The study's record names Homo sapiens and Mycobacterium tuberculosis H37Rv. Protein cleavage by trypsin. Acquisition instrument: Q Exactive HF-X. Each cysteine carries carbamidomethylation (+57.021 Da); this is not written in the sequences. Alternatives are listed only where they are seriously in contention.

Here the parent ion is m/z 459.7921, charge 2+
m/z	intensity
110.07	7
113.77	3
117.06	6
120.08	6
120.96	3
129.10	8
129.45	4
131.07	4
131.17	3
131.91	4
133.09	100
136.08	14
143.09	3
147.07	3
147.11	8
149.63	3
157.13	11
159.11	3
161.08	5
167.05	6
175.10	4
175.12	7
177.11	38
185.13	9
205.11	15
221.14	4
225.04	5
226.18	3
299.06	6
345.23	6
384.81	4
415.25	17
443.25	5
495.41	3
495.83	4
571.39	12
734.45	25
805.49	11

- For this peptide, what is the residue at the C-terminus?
  The residue is arginine (R).

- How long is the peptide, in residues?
  Peptide length = 8 residues.

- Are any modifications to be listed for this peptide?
  Modifications to report: none.

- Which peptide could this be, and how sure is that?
  * IAYLLGLR, probability 98%

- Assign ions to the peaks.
  y1 175.12; y3 345.23; y5 571.39; y6 734.45; y7 805.49; b2 185.13; a2 157.13; imm. Y 136.08

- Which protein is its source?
  Phenolphthiocerol/phthiocerol polyketide synthase subunit D (ppsD, P9WQE3, Mycobacterium tuberculosis), residues 190 to 197.

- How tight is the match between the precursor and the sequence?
  The m/z should be 459.7922 in theory, so the error is -0.2 ppm.

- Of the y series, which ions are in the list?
  y1, y3, y5, y6 and y7.

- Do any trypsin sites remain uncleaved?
  Count: 0.